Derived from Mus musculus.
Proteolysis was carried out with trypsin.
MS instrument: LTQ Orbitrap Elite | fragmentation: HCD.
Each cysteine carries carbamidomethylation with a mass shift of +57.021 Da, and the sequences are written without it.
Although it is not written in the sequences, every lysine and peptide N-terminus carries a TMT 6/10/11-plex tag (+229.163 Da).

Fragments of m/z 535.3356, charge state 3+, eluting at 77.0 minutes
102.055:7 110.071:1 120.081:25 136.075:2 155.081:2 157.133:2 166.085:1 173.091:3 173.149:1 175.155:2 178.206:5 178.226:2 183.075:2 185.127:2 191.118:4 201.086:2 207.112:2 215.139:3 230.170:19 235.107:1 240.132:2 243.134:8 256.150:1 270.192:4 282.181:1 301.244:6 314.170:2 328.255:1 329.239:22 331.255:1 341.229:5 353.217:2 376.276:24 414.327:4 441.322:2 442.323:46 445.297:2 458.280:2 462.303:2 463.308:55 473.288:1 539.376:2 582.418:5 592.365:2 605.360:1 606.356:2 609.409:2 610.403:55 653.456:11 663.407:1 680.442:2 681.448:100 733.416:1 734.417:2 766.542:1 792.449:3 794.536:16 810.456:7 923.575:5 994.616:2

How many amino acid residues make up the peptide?
A total of 11 residues.

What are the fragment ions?
y(1) = 376.28; y(2) = 463.31; y(5) = 810.46; b(1) = 329.24; b(2) = 442.32; b(3) = 539.38; b(5) = 681.45; b(6) = 794.54; b(7) = 923.58; b(8) = 994.62; y(2)-H2O = 445.30; y(3)-H2O = 592.37; y(4)-H2O = 663.41; y(5)-H2O = 792.45; a(1) = 301.24; a(2) = 414.33; a(5) = 653.46; a(6) = 766.54; internal-AL-CO = 157.13; internal-EA-CO = 173.09; internal-EA-H2O = 183.08; internal-AL = 185.13; internal-EA = 201.09; internal-FS-CO = 207.11; internal-LE-CO = 215.14; internal-FS = 235.11; internal-PAA = 240.13; internal-LE = 243.13; internal-IPA = 282.18; internal-ALE = 314.17; internal-IPAA = 353.22; E immonium = 102.06; F immonium = 120.08; cleaved tag = 230.17

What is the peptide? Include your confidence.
{"VIPAALEAFSK": "very likely, 90%"}